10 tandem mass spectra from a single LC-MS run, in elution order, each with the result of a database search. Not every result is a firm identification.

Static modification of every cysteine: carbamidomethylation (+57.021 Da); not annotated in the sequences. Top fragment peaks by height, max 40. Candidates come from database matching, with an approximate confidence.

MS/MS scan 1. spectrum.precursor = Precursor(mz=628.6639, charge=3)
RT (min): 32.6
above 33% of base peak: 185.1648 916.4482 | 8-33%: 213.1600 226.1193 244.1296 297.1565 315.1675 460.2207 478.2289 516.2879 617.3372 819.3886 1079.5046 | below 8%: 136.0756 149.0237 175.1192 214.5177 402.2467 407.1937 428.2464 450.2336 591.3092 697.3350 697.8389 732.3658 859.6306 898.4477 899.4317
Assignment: unknown

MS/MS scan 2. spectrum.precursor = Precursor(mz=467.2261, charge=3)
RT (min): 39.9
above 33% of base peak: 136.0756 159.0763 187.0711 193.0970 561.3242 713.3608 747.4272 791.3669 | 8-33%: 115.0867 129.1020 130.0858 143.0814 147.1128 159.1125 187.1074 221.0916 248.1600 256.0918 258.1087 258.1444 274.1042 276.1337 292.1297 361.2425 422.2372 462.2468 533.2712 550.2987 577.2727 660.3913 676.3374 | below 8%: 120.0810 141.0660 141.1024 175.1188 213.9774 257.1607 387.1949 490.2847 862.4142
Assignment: none found
A peptide near this m/z would explain some peaks: DASVAELTK [z=2] - y(1) 147.11, b(2) 187.07, y(2) 248.16, b(3) 274.10, y(3) 361.24, y(4) 490.28, y(5) 561.32, y(6) 660.39, y(7) 747.43

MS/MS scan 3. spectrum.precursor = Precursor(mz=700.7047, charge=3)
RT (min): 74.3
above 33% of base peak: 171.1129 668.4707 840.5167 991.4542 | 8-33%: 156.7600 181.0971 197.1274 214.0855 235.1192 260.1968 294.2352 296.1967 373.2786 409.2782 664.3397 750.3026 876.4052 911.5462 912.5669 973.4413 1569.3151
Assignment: no confident match

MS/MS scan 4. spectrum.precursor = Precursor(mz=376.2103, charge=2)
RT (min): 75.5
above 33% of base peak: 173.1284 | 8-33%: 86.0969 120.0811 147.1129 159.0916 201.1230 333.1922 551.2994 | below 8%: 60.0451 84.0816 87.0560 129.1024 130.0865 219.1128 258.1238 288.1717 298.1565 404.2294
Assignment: unassigned

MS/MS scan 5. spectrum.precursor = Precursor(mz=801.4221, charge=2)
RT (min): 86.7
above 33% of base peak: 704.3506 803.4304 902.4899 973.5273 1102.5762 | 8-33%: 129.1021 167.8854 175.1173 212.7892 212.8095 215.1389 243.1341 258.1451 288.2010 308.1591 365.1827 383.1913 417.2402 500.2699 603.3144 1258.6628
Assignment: not identified

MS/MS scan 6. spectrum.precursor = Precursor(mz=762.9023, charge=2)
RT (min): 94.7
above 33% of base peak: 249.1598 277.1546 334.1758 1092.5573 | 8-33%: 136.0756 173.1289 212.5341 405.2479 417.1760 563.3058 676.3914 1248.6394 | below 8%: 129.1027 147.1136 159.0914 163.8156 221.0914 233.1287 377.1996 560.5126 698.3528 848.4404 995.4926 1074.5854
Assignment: no reliable match

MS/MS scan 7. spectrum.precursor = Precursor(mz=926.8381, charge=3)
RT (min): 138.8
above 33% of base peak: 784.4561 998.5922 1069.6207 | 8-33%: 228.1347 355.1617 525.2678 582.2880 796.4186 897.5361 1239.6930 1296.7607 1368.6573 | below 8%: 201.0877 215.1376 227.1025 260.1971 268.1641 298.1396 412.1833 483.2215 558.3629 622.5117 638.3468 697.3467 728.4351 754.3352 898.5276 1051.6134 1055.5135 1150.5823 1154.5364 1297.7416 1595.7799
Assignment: no confident match
A peptide near this m/z would explain some peaks: LTPEQQVGDSLAELGGLATLPEANIIK [z=3] - b(2) 215.14, y(2) 260.20, y(5) 558.36, b(6) 697.35, y(7) 784.46, b(7) 796.42, y(8) 897.54, y(9) 998.59, y(10) 1069.62, y(13) 1296.76, b(13) 1368.66

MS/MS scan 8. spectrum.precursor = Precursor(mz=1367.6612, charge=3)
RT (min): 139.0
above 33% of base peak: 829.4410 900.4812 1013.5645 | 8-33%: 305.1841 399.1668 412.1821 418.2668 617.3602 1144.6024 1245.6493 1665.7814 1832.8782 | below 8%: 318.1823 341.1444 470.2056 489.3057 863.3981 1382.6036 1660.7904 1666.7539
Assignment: no confident match

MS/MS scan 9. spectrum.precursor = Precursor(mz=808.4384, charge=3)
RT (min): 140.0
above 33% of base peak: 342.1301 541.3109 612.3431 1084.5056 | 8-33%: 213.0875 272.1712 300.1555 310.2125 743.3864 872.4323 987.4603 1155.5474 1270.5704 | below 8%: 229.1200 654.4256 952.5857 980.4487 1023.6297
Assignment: no confident match

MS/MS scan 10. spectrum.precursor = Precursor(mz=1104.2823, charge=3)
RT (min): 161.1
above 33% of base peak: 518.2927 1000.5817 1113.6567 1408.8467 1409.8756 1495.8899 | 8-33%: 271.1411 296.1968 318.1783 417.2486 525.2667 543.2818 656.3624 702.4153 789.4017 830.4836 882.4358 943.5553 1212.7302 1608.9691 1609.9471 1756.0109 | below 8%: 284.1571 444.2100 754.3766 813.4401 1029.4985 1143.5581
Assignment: not identified

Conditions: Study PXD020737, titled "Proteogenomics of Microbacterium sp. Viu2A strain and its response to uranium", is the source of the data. Species of origin: Microbacterium sp. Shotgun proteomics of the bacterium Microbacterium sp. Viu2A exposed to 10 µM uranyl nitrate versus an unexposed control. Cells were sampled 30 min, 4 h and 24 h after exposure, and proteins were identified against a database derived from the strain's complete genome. Proteins separated briefly by SDS-PAGE, excised as polyacrylamide bands, trypsin-digested; peptides analysed by nanoLC-MS/MS on a Q Exactive HF with a 180-min gradient. Recorded for this sample: strain: Viu2A. The digestion used trypsin. Spectra were acquired on Q Exactive HF.